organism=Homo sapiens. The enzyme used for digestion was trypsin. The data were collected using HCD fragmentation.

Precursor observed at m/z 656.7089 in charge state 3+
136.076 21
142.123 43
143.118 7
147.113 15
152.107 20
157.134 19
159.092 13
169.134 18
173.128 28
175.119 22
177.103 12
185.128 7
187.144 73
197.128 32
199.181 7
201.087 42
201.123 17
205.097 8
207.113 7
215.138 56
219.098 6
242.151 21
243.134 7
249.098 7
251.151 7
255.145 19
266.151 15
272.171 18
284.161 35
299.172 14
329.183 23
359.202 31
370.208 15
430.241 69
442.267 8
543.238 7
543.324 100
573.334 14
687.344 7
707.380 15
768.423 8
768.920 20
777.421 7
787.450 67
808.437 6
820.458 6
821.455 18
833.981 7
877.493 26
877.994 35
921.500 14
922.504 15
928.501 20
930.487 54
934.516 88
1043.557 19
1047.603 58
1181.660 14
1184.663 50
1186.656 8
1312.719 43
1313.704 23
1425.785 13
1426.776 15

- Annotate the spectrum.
  * 175.12 = y1 +R
* 272.17 = y2 +P
* 359.20 = y3 +S
* 430.24 = y4 +A
* 787.45 = y7 +MIL
* 934.52 = y8 +F
* 1047.60 = y9 +L
* 1184.66 = y10 +H
* 777.42 = y13^2+ +QLQ
* 833.98 = y14^2+ +L
* 877.49 = y15^2+ +S
* 215.14 = b2 +LT
* 543.32 = b5 +SLQ
* 921.50 = b8 +LQH
* 1181.66 = b10 +LF
* 1312.72 = b11 +M
* 1425.79 = b12 +I
* 255.15 = y2-NH3
* 207.11 = y4-NH3^2+
* 768.42 = y13-H2O^2+
* 768.92 = y13-NH3^2+
* 197.13 = b2-H2O
* 284.16 = b3-H2O
* 187.14 = a2
* 157.13 = internal-LA-CO
* 173.13 = internal-SL-CO
* 185.13 = internal-LA
* 201.12 = internal-SL
* 242.15 = internal-LQ
* 251.15 = internal-HL
* 329.18 = internal-SLQ
* 370.21 = internal-QLQ
* 442.27 = internal-SLQL
* 877.99 = y15^2+ isotope
* 922.50 = b8 isotope

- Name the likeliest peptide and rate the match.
  LTSLQLQHLFMILASPR
P(correct): 0.99
Alternative assignments: none found

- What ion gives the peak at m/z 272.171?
  The peak at m/z 272.171 is the ion y2, which here means the last 2 residues (PR), charge 1+.

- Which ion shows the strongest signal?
  The signal at m/z 543.324 is annotated b5: the first 5 residues (LTSLQ), charge 1+.

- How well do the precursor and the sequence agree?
  m/z (calc) = 656.7082; error = +1.1 ppm.

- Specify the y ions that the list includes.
  y1, y2, y3, y4, y7, y8, y9, y10, y13, y14 and y15.